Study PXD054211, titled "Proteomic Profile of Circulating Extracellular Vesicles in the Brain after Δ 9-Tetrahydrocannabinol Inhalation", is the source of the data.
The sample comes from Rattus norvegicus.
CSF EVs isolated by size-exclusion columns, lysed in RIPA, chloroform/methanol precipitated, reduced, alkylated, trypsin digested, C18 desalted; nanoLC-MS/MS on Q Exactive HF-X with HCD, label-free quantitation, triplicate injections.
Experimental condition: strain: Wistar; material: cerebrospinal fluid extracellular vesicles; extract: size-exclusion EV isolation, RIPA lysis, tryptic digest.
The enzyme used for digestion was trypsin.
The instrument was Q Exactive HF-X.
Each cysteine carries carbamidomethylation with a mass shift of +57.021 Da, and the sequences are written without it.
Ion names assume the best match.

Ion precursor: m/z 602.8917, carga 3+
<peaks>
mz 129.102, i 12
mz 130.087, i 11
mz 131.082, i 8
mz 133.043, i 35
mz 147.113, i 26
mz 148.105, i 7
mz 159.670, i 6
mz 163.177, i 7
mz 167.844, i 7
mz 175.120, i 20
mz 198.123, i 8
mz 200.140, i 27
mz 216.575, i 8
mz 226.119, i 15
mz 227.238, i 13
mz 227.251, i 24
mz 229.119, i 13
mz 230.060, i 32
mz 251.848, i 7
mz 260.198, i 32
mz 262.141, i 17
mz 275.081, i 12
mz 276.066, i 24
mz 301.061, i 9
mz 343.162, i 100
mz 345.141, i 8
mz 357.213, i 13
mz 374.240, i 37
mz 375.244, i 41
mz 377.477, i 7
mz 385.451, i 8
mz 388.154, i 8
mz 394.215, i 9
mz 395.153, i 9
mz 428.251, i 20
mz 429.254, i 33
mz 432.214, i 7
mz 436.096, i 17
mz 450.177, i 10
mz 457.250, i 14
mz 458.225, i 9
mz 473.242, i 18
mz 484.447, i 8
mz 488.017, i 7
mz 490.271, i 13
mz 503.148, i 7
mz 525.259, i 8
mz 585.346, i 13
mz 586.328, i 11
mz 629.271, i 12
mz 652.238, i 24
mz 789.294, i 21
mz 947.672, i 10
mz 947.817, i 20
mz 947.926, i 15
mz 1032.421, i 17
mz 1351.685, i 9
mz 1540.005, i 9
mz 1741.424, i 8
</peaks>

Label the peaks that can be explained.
{"y1": 175.120, "y3": 450.177, "y5": 652.238, "y6": 789.294, "y6^2": 395.153, "y9": 1032.421, "y11^2": 629.271, "b2": 276.066, "b3": 436.096, "a1": 133.043}

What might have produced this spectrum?
CDCNPQGSVHSDCDR
Confidence: 99%

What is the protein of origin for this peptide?
Basement membrane-specific heparan sulfate proteoglycan core protein (Lama1, D4A409), residues 1516 to 1530; number of other genes with the same peptide: 1.